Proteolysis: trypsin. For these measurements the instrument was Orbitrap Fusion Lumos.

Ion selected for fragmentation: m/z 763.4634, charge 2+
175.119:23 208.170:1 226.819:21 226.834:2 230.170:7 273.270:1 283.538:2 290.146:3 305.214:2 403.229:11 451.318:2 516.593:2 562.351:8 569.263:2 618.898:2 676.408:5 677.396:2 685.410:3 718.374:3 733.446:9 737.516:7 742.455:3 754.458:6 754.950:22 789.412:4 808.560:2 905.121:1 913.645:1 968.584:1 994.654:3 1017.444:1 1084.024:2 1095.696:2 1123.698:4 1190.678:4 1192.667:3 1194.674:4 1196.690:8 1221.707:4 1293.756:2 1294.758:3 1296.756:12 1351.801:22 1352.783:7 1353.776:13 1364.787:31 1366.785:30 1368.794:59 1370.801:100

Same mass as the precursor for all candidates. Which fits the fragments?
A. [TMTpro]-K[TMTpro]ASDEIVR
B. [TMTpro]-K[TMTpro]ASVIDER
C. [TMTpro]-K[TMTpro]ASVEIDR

Choose C, [TMTpro]-K[TMTpro]ASVEIDR. Series b and y, matched ions: 7 for A, 8 for B and 13 for C.

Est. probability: 99%
Matched peaks:
- y1, 175.119
- y2, 290.146
- cleaved tag, 305.214
- y3, 403.229
- b5++, 562.351
- b6++, 618.898
- b7++, 676.408
- y6, 718.374
- b1, 737.516
- p-H2O++, 754.458
- p-NH3++, 754.950
- y7, 789.412
- b2, 808.560
- b4, 994.654
- a5, 1095.696
- b5, 1123.698
- b7, 1351.801